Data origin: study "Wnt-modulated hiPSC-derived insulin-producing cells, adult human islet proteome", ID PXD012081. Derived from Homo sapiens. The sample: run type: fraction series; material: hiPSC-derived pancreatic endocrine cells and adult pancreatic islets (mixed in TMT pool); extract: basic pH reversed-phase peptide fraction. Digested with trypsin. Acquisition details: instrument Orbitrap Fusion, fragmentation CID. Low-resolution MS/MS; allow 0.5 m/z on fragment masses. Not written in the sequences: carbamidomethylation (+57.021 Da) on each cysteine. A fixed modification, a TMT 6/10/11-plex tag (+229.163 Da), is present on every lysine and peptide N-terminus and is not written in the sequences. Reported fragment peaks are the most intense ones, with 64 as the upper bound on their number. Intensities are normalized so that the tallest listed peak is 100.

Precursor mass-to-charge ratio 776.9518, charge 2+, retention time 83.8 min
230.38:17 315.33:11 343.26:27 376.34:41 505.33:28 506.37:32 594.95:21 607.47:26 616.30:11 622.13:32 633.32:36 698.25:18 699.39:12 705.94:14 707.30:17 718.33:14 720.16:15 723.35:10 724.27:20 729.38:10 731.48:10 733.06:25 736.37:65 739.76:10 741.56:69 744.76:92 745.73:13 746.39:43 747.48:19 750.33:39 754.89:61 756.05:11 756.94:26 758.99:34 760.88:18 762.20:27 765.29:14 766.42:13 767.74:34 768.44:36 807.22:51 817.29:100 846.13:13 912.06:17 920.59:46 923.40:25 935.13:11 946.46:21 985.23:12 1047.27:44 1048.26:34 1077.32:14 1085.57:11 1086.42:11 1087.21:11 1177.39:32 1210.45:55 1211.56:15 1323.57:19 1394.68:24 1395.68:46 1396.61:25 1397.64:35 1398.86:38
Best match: LYTEALQEK 99%
Modifications: only the fixed ones | Calculated monoisotopic mass: 1551.8914 Da | Precursor error: -1.5 ppm | Backbone bonds with an ion: 8 of 8 | Protein match: Dual oxidase 2 (DUOX2, Q9NRD8) | Position in protein: 1010-1018 | Order not shown by the fragments: none
Fragment matches: y5+ (817.29) | b4+ (736.37) | y8+ (1210.45) | b5+ (807.22) | b6+ (920.59) | y7+ (1047.27) | y4+ (746.39) | y1+ (376.34) | y3+ (633.32) | y7+ M+1 (1048.26) | p-H2O++ (767.74) | b2+ (506.37) | b8+ (1177.39) | y2+ (505.33) | b1+ (343.26) | b3+ (607.47) | y6+ (946.46) | y4+ M+1 (747.48) | y8+ M+1 (1211.56) | b4-H2O+ (718.33) | y3-NH3+ (616.30) | a1+ (315.33) | y4-NH3+ (729.38)